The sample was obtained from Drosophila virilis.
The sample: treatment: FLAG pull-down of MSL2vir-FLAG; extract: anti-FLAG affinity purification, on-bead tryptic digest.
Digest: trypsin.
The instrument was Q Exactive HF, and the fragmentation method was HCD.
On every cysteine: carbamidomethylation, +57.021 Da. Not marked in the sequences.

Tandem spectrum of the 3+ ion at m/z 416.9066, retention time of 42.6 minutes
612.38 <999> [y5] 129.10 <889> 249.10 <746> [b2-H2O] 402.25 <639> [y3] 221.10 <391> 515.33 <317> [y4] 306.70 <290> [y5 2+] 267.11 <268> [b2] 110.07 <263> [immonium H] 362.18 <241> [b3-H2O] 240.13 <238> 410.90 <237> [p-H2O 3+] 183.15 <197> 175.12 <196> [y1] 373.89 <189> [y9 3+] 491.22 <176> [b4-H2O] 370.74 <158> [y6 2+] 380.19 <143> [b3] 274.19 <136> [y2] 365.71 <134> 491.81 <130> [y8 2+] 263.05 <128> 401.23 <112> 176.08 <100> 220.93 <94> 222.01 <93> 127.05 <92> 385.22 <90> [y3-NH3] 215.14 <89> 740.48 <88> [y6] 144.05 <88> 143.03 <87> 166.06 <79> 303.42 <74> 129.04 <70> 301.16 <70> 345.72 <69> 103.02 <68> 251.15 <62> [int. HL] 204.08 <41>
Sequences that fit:
1) EHLEKPIQVR (99%)
Mods: none
Elemental formula: C55H93N17O16
Monoisotopic mass: 1247.6986 Da
Error: -0.5 ppm
Share of listed intensity explained: 63%
Bonds covered: 9 of 9
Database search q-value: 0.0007
Protein match: Uncharacterized protein, isoform A (Dvir\GJ23255, B4LZI6)
Location: 199-208
Organism: Drosophila virilis
Neutral mass: 1247.698 Da